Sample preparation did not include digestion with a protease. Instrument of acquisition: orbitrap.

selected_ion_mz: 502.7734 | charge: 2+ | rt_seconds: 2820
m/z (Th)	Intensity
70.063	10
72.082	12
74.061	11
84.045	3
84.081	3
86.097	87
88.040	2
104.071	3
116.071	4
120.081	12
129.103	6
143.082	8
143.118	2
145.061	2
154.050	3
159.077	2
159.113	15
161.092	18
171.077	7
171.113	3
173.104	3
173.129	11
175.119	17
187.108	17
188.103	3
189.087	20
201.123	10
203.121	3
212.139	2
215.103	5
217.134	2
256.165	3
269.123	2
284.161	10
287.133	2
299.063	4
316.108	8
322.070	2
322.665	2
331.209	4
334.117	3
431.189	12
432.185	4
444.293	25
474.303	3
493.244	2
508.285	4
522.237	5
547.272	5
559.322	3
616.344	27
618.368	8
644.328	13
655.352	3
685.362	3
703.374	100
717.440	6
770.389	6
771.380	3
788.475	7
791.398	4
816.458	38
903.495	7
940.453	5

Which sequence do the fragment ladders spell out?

Since the precursor at m/z 502.7734 has charge 2+, its neutral mass is 1003.532 Da.

Beginning at water plus a proton (19.018), read the y ions from the C-terminus:
y1 175.119: +156.101 = R
y 331.209: +156.090 = a mass that would fit R, or G + V
y 444.293: +113.084 = L/I
y 559.322: +115.029 = D
y 616.344: +57.022 = G
y 703.374: +87.030 = S
y 816.458: +113.084 = L/I
y 903.495: +87.037 = S
Interval from the last y ion to the full peptide (MH+): 101.04 = T

The steps fix TSLSGDL<156.090>R, where a mass stands for residues that they leave open. Leu and Ile weigh the same, so both are written L.

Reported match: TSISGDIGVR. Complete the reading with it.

Gap 156.090 -> GV (156.090)
Total: 1003.530 Da calculated, 1003.532 Da from the precursor.

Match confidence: 99%
Peak labels:
703.374,y7
86.097,imm L/I
816.458,y8
616.344,y6
444.293,y4
189.087,b2
161.092,a2
175.119,y1
72.082,imm V
74.061,a1
173.129,int SI-CO
201.123,int SI
284.161,b3-H2O
171.077,b2-H2O
903.495,y9
331.209,y3
171.113,int IG
559.322,y5
685.362,y7-H2O
143.118,int IG-CO
88.040,imm D
145.061,int SG